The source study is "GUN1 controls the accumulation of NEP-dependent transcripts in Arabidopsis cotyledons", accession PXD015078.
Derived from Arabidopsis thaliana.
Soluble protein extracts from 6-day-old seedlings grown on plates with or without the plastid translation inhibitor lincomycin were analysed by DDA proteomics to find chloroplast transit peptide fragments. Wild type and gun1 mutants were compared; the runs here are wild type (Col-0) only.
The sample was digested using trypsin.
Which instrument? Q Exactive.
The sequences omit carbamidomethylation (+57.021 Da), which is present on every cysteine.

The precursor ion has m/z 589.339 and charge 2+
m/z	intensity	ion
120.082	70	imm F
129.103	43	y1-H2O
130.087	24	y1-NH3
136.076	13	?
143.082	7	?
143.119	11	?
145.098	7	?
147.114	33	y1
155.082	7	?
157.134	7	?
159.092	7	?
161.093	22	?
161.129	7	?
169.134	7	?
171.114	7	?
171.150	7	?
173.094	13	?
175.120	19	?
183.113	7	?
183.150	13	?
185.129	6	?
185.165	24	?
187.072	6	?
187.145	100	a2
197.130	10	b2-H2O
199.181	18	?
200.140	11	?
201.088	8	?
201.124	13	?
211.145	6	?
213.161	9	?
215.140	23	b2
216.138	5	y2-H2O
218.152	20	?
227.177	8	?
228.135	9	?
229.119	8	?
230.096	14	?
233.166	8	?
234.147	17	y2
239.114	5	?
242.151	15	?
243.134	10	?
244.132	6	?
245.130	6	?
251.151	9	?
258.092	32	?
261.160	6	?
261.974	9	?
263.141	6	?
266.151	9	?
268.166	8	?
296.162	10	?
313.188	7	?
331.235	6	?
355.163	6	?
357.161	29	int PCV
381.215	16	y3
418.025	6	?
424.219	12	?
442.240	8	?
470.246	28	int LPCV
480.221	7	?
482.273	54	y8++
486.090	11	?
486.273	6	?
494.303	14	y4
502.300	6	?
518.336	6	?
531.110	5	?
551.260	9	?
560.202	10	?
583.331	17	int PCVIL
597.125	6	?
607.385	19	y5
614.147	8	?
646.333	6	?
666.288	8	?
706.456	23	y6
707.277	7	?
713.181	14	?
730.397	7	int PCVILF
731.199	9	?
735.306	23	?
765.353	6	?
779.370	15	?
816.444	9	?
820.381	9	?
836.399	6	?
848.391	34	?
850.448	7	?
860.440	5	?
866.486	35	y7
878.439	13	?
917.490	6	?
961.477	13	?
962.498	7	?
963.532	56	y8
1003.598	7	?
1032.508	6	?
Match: TLPCVILFSK
Certainty: firm
Calculated mass: 1176.6577 Da
Explained intensity: 44%
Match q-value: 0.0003
Protein match: Thioredoxin domain-containing protein PLP3B (PLP3B, Q8LCV1)
Observed mass: 1176.663 Da
Stretches of unproven order: T1-L2